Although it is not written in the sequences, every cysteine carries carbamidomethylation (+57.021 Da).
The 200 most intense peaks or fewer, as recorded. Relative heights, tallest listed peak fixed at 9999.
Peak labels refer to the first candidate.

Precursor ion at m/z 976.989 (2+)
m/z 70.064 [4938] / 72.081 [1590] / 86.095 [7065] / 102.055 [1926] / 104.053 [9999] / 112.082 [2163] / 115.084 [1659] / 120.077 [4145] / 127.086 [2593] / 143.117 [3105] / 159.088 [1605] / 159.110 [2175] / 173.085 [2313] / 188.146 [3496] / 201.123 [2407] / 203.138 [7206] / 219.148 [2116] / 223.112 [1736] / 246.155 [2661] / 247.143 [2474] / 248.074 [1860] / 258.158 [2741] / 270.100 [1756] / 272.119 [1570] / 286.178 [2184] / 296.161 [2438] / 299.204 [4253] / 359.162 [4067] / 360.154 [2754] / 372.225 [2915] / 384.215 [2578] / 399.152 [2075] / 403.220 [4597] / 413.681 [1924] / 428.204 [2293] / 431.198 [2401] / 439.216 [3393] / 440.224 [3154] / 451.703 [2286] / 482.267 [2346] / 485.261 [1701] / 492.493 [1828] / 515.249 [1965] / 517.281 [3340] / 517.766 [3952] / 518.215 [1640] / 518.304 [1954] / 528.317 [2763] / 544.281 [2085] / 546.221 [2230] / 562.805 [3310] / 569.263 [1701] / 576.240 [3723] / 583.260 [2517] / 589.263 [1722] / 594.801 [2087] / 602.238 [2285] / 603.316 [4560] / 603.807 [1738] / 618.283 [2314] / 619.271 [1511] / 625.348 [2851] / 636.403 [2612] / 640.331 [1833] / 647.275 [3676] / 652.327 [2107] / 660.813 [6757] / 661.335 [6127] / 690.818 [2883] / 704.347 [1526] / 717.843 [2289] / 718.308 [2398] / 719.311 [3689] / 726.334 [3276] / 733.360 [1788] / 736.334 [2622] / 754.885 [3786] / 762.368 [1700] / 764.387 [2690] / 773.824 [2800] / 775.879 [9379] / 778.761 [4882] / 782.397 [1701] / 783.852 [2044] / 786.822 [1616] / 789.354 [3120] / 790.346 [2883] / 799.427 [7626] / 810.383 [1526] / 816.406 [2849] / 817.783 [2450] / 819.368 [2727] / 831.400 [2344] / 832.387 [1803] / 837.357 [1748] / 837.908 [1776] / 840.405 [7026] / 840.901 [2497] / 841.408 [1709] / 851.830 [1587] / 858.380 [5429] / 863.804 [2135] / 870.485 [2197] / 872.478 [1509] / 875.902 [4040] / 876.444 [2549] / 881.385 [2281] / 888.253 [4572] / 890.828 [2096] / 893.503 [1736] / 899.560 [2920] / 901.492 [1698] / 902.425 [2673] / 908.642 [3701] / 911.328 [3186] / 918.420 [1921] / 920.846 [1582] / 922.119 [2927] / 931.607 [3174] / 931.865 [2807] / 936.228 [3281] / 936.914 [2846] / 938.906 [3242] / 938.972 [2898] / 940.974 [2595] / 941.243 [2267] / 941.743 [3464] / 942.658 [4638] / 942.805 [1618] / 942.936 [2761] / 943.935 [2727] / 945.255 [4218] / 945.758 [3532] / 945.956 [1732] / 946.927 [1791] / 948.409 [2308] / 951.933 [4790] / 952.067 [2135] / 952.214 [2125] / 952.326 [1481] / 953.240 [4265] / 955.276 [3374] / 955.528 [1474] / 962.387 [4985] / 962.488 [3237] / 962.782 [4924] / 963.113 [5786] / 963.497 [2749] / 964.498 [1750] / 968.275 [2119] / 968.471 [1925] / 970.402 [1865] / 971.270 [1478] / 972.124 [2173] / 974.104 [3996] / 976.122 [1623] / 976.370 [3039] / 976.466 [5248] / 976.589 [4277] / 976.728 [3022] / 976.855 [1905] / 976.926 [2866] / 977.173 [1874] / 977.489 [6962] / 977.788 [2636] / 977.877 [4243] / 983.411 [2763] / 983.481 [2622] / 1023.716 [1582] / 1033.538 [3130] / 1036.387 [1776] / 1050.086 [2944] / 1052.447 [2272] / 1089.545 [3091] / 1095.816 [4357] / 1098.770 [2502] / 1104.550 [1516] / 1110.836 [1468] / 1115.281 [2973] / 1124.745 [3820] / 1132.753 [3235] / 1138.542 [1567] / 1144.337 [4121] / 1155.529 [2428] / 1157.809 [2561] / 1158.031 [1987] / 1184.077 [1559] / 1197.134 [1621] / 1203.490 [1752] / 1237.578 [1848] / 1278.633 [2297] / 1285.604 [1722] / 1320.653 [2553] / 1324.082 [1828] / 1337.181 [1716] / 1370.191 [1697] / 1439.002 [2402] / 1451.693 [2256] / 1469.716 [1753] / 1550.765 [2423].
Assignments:
- 104.053: M immonium
- 775.879: b15 2+
- 799.427: b8
- 203.138: y2
- 86.095: L/I immonium
- 840.405: b16 2+
- 660.813: b13 2+
- 403.220: y4
- 603.316: b12 2+
- 726.334: b14 2+
- 962.488: b9
- 1033.538: b10
- 372.225: b3
- 963.497: b9 13C
- 902.425: y9-H2O
- 1320.653: b13
- 840.901: b16 2+ 13C
- 1550.765: b15
- 201.123: b2
- 431.198: internal MVEA
- 482.267: b5-H2O
- 831.400: y8-H2O
- 717.843: b14-NH3 2+
- 1451.693: b14
- 594.801: b12-NH3 2+
- 544.281: b11-NH3 2+
- 102.055: E immonium
- 968.471: parent-NH3 2+
- 964.498: b9 13C2
- 841.408: b16 2+ 13C2
- 782.397: b8-NH3
- 72.081: V immonium
- 1104.550: b11
Sequences that fit:
* ISK[Carbamyl]GAEAVYAATDMVEALA 0.45
* [Carbamyl]-ISKGAEAVYAATDMVEALA 0.10
* other 0.45
Localization is not certain.
Neutral mass: 1951.963 Da

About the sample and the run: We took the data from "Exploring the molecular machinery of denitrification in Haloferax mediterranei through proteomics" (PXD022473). The sample was taken from Haloferax mediterranei ATCC 33500. Experimental condition: strain: R-4 (ATCC 33500); material: membrane fraction (detergent micelles); genotype: wild type; treatment: anaerobic with 50 mM nitrate (denitrifying); time: 6 days anaerobic incubation; medium: 20% salt water with 0.5% yeast extract; extract: Triton X-100 solubilised membrane proteins; method: reversed-phase peptide LC, positive ESI QTOF, Auto MS/MS. Proteins were cut into peptides with trypsin. Spectra were acquired by CID fragmentation.